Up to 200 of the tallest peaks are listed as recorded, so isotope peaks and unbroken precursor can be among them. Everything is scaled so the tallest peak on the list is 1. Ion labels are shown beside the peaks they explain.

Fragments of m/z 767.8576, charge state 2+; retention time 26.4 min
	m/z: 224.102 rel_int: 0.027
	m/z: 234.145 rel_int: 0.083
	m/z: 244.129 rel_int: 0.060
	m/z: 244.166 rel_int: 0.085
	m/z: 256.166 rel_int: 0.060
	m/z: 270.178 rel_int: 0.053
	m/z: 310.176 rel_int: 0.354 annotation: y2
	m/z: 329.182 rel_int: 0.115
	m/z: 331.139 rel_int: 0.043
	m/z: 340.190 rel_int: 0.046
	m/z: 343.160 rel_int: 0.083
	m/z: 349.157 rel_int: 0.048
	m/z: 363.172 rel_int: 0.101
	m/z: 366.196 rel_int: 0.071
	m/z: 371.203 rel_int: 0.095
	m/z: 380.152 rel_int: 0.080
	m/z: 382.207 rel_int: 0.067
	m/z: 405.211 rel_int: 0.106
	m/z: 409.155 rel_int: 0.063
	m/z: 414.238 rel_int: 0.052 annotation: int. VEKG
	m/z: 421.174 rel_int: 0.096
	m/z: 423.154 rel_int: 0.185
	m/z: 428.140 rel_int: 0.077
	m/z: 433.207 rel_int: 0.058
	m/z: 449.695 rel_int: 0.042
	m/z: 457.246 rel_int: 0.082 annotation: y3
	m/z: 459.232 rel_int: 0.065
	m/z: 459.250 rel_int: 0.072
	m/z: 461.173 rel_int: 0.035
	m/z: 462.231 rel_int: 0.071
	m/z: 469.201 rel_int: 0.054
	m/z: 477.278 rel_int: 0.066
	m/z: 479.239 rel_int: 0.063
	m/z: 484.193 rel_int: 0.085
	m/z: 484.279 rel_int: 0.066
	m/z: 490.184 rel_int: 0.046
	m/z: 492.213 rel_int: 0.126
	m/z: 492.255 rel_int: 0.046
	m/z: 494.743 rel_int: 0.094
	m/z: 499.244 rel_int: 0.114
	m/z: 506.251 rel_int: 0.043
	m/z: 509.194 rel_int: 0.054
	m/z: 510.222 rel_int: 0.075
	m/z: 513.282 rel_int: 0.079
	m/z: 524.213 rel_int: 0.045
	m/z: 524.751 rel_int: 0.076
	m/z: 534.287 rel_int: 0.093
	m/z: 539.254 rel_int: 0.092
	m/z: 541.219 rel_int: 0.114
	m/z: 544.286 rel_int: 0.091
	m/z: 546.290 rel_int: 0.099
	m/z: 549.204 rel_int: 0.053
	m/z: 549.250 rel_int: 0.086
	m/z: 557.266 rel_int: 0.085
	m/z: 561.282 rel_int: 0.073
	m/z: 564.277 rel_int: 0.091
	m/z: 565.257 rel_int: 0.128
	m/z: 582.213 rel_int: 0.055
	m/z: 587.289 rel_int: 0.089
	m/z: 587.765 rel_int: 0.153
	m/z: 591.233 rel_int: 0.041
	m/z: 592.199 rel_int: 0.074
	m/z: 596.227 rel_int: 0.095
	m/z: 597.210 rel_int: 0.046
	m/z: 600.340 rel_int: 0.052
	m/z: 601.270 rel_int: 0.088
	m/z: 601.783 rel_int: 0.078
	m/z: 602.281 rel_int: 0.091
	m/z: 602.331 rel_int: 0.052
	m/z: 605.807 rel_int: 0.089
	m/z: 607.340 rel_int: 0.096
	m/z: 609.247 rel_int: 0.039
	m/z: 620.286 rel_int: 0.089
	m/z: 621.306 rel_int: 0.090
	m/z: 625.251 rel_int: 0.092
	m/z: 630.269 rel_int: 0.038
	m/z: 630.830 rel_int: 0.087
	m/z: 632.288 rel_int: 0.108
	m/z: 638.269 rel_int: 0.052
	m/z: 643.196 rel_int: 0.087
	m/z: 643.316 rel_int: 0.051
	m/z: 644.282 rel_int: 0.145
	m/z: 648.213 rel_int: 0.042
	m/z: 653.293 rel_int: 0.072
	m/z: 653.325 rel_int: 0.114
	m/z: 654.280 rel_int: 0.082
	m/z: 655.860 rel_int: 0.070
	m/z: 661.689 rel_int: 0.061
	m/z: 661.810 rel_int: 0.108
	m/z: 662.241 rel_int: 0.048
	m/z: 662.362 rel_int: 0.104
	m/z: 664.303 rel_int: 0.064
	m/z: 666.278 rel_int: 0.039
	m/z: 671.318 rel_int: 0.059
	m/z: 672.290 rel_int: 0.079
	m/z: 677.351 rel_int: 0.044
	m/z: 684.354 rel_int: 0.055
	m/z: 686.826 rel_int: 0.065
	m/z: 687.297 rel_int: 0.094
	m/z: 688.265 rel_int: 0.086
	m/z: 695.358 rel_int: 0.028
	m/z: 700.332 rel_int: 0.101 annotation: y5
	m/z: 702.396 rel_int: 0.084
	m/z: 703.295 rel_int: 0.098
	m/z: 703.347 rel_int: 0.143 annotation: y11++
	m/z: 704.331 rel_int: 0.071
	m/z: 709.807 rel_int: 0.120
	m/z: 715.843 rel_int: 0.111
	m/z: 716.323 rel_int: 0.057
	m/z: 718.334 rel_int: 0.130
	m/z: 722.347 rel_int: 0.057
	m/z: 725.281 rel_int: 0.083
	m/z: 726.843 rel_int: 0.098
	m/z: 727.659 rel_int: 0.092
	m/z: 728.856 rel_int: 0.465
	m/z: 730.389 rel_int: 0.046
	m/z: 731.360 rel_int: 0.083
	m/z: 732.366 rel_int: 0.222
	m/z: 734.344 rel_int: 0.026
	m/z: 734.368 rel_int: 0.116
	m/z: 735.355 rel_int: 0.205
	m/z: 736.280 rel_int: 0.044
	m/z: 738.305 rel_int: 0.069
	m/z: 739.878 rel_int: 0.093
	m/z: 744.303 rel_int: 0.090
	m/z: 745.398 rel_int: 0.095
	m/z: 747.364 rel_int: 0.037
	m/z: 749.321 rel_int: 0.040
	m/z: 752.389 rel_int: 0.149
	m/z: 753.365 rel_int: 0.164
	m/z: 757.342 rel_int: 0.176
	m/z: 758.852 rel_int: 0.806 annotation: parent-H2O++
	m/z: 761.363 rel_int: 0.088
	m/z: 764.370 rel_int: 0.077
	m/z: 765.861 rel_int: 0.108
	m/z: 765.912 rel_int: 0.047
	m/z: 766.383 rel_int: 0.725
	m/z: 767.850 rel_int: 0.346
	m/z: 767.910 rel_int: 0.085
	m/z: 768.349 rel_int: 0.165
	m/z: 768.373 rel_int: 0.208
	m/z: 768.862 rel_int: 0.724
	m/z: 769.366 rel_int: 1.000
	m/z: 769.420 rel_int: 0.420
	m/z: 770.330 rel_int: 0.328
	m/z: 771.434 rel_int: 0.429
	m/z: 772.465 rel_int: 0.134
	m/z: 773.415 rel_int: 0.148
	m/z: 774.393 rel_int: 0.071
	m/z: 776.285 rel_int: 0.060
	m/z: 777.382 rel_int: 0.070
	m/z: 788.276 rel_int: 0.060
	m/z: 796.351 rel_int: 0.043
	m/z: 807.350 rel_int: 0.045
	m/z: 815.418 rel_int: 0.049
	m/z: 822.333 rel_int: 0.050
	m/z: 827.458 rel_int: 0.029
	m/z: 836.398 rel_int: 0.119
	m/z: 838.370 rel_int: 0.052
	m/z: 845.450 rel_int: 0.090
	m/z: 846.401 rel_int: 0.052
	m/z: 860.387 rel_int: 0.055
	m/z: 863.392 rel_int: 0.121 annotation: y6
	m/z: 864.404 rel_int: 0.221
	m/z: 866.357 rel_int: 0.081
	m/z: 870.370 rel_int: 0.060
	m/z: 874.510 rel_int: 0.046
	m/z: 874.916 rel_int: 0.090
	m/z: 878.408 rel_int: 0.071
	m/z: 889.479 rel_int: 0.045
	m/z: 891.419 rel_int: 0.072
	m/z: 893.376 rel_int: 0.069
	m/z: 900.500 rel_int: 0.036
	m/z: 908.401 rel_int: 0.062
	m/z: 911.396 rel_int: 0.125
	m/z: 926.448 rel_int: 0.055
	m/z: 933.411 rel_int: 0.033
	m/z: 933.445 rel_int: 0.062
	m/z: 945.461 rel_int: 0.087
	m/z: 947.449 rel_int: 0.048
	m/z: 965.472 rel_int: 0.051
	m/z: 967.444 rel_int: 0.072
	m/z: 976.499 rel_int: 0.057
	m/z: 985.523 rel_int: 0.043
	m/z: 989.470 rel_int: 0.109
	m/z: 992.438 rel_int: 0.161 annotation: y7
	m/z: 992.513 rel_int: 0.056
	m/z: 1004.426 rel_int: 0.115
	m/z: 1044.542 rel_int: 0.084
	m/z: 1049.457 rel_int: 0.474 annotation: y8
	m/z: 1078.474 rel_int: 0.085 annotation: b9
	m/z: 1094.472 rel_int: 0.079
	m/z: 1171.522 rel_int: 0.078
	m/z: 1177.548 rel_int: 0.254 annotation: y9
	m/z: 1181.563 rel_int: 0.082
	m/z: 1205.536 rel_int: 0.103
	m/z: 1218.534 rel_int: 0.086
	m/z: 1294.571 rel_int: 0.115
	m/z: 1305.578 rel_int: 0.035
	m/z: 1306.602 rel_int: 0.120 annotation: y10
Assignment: EVEKGEYNEFYK
Reliability: 99%
Theoretical neutral mass: 1533.6987 Da
Explained intensity: 13%
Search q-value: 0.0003
Neutral mass: 1533.701 Da
Residues the ladder does not order: N8-E9, Y11-K12

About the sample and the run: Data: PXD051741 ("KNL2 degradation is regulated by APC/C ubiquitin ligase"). The sample analysed here came from Arabidopsis thaliana. Sample conditions: extract: IgG bead affinity purification, in-gel tryptic digest. The proteins underwent trypsin digestion. Measurements were performed with maXis as the instrument.